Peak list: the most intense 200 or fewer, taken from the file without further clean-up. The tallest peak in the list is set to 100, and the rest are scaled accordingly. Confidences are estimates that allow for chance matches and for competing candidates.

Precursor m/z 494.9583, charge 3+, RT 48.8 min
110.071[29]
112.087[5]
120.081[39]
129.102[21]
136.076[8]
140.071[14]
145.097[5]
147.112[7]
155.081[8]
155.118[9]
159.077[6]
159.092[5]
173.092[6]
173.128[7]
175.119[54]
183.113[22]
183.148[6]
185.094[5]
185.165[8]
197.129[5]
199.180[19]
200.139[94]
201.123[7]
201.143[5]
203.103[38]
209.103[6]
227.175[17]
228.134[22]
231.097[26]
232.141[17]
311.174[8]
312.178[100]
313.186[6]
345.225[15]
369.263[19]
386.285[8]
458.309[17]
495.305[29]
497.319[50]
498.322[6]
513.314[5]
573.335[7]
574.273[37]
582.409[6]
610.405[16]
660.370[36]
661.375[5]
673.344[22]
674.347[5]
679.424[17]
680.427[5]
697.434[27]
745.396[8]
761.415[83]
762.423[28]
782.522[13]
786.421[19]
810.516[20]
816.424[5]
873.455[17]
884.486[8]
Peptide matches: {"RIVQISLVFDHR": "fair", "RIVQLSLVFDHR": "speculative"}
These differ only by I and L, which have the same mass.
Assigned peaks (first sequence):
175.12  y(1)
312.18  y(2)
574.27  y(4)
673.34  y(5)
786.42  y(6)
873.46  y(7)
369.26  b(3)
497.32  b(4)
610.41  b(5)
697.43  b(6)
810.52  b(7)
679.42  b(6)-H2O
582.41  a(5)
782.52  a(7)
173.13  internal IS-CO
183.11  internal IS-H2O
201.12  internal IS
110.07  imm H
112.09  imm R-NH3
120.08  imm F
498.32  b(4) isotope
674.35  y(5) isotope
680.43  b(6)-H2O isotope
Probable second peptide in the scan: NLTSDLIGR [z=2] - b(2) 228.13, y(2) 232.14, y(3) 345.23, y(4) 458.31, y(5) 573.34, y(6) 660.37, y(7) 761.42

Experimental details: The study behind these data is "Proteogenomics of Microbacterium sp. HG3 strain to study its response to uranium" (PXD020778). Sample species: Microbacterium sp. The sample: strain: HG3. The digestion used trypsin. Which instrument? Q Exactive HF.